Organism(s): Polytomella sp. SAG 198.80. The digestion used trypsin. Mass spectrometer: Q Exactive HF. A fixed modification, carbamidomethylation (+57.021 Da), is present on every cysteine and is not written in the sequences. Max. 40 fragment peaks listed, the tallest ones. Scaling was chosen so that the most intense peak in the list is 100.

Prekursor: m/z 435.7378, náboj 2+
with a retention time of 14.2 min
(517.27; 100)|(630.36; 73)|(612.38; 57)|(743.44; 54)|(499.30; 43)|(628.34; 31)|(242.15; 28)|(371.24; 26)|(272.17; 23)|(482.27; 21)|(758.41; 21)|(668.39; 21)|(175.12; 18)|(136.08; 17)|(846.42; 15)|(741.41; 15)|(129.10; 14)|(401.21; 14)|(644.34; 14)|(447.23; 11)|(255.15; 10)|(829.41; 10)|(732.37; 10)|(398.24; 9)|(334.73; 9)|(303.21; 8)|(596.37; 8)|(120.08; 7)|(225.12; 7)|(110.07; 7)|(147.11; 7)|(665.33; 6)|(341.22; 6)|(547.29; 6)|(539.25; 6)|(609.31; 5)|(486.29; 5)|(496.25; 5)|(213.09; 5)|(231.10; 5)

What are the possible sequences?
EELQVPR
ID confidence: very strong, 99%

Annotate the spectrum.
175.12 is y1; 231.10 is a2; 255.15 is y2-NH3; 272.17 is y2; 341.22 is internal LQV; 371.24 is y3; 482.27 is y4-NH3; 499.30 is y4; 612.38 is y5

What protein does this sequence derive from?
glutamate--tRNA ligase (A6XGW7, Polytomella parva), residues 21 to 27.

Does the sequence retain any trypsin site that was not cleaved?
Missed sites: 0.

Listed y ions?
y1, y2, y3, y4 and y5.

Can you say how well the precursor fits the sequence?
The m/z should be 435.7376 in theory, so the error is +0.4 ppm.